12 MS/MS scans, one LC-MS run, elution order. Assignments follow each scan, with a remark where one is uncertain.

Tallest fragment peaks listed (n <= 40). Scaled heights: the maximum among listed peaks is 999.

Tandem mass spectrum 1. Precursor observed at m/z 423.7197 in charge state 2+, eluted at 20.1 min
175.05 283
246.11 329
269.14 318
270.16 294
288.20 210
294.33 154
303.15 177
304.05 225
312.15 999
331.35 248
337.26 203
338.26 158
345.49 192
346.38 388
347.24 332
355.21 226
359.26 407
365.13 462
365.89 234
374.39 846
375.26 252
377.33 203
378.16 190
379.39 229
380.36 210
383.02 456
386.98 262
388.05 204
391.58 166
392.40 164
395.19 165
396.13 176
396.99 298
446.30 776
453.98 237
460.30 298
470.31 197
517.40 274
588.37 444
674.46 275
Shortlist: no confident match
Neutral mass: 845.425 Da

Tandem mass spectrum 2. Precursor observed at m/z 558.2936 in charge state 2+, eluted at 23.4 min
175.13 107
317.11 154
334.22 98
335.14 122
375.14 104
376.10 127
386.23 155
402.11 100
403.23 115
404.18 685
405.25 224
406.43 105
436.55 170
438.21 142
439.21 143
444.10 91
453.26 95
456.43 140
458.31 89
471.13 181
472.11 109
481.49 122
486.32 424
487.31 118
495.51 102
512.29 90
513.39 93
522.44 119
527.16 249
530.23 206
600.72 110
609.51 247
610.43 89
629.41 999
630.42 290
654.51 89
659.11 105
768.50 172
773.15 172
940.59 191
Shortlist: not identified
Neutral mass: 1114.573 Da

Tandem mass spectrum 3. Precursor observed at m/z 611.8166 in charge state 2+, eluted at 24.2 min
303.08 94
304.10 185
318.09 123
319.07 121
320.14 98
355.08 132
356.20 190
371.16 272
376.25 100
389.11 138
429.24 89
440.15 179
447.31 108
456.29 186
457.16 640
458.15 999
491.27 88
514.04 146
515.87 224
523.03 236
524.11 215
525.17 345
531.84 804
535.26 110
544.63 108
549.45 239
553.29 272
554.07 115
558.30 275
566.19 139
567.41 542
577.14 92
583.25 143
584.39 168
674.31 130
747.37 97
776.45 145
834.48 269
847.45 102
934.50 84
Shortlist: no peptide assigned
Neutral mass: 1221.619 Da

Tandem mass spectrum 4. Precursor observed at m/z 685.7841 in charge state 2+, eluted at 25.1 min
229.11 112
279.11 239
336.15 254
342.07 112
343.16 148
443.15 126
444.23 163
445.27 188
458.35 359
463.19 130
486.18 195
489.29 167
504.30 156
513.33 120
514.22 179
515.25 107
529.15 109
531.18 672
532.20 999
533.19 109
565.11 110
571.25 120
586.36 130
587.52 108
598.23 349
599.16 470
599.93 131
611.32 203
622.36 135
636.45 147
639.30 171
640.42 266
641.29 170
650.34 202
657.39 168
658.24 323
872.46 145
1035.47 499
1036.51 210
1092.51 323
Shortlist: unidentified
Neutral mass: 1369.554 Da

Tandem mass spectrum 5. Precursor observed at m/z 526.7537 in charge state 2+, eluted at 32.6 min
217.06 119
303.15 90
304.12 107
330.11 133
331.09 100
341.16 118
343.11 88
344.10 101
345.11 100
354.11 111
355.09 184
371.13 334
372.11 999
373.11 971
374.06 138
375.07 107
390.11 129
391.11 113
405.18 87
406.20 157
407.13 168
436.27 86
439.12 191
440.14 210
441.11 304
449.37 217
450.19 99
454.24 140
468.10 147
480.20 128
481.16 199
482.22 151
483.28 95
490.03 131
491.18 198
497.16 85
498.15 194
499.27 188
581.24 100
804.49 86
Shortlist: no peptide assigned
Neutral mass: 1051.493 Da

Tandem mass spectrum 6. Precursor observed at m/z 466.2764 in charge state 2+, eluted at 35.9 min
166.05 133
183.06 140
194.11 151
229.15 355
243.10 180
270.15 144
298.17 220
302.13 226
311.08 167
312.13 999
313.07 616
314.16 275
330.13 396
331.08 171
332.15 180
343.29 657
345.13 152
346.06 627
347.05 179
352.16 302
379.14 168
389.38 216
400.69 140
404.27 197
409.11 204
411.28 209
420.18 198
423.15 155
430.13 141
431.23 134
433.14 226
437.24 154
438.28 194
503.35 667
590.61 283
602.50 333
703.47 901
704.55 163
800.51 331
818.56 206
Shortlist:
- IDTVVSGIK (prob. 90%)
Elemental formula: C41H74N10O14
Precursor error: -0.4 ppm
Organism: Trypanosoma cruzi
Neutral mass: 930.538 Da
Order not fixed by the main ion series: S6-K9
Labelled peaks:
- b3-H2O, 312.13
- y7, 703.47
- y5, 503.35
- b3, 330.13
- b2, 229.15
- y6, 602.50
- y7++, 352.16
- a3, 302.13
- b4-H2O, 411.28
- y8, 818.56
- y4, 404.27
- y7 isotope, 704.55

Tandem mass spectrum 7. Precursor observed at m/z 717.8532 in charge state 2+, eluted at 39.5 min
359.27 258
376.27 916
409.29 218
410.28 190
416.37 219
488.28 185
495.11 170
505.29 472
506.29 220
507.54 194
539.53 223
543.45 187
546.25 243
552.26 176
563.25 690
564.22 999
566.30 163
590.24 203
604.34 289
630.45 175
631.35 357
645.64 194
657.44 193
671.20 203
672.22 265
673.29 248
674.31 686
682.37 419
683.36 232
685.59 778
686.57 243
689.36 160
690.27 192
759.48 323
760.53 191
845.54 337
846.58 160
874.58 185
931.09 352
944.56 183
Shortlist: not identified
Neutral mass: 1433.692 Da

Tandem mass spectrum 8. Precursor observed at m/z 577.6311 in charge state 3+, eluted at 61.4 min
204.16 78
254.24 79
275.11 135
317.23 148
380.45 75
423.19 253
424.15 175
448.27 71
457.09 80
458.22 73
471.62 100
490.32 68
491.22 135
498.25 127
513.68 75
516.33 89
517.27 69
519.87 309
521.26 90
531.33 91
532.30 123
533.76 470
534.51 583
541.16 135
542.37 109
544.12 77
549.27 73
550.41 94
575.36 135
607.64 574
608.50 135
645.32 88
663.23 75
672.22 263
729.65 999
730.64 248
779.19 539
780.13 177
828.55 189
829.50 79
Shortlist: unknown
Neutral mass: 1729.871 Da

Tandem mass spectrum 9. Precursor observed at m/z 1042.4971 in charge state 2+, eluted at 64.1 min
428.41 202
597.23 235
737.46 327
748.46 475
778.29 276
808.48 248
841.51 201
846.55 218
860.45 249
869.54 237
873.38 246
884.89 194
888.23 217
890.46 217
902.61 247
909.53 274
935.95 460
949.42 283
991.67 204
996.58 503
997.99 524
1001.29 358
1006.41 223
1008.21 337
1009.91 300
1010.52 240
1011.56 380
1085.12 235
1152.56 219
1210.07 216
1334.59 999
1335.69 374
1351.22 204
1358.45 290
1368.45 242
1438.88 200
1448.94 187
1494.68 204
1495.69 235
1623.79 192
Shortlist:
- VTFIEC[+57.0215]PNTLTAMC[+57.0215]DIAK (prob. 90%)
Elemental formula: C89H146N22O29S3
Precursor error: +0.4 ppm
Organism: Trypanosoma cruzi
Neutral mass: 2082.980 Da
Order not fixed by the main ion series: V1-I4, P7-L10, M13-K18
Labelled peaks:
- y12, 1334.59
- y12 isotope, 1335.69
- y6, 737.46
- y8, 909.53
- y7, 808.48
- y13 isotope, 1495.69
- y13, 1494.68
- y4-H2O, 428.41
- y14, 1623.79

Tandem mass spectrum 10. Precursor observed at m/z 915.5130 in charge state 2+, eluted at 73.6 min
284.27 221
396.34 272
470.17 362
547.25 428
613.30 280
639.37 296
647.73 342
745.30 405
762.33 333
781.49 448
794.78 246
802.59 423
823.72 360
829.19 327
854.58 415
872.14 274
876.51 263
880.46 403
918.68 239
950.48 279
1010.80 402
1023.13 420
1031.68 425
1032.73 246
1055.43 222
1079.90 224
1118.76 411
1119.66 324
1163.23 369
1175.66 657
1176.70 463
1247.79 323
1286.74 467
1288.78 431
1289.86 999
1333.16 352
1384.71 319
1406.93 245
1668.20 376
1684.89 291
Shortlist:
- ELAEVLGSINGSLTSLVK (prob. 90%)
Elemental formula: C80H140N20O28
Precursor error: -1.7 ppm
Organism: Trypanosoma cruzi
Neutral mass: 1829.011 Da
Order not fixed by the main ion series: E1-L2, A3-V5, N10-L13, S15-K18
Labelled peaks:
- y12, 1175.66
- y12 isotope, 1176.70
- b8-H2O, 781.49
- y13, 1288.78
- y5, 547.25
- y10, 1031.68
- y11, 1118.76
- y11 isotope, 1119.66
- b14, 1384.71
- y10 isotope, 1032.73
- y16++, 794.78
- y9, 918.68

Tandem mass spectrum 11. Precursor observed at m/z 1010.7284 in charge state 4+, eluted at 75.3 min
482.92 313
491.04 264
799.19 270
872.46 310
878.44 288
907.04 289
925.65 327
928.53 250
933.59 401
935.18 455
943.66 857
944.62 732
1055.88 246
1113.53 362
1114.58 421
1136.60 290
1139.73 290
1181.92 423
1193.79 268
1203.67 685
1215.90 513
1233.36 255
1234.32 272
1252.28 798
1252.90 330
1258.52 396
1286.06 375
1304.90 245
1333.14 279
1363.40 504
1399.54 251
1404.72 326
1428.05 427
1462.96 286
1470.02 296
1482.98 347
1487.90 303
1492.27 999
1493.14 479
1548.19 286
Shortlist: no confident match
Neutral mass: 4038.884 Da

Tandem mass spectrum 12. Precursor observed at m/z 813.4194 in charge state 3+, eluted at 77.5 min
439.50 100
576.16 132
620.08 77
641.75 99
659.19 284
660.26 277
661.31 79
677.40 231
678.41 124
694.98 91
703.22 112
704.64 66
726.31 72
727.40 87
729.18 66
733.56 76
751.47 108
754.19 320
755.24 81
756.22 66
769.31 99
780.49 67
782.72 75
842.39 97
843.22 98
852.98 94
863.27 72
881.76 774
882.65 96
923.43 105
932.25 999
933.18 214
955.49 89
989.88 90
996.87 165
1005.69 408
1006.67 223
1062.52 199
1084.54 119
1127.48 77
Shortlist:
- TAISTPTPTNTTAPAAPMPNMPKK (prob. 40%)
- another sequence or form (prob. 60%)
Neutral mass: 2437.236 Da
Labelled peaks:
- y13++, 677.40
- y10, 1084.54
- b8-H2O, 751.47
- b8, 769.31
- b18++, 863.27
- b15-H2O++, 704.64

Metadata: This one is from Trypanosoma cruzi Dm28c. The sample: strain: Dm28c; treatment: pull-down bait TceIF4AIII. Cleaved with trypsin. Spectra were acquired on LTQ Orbitrap XL ETD. Fragments were measured at unit resolution, so match them within 0.5 m/z.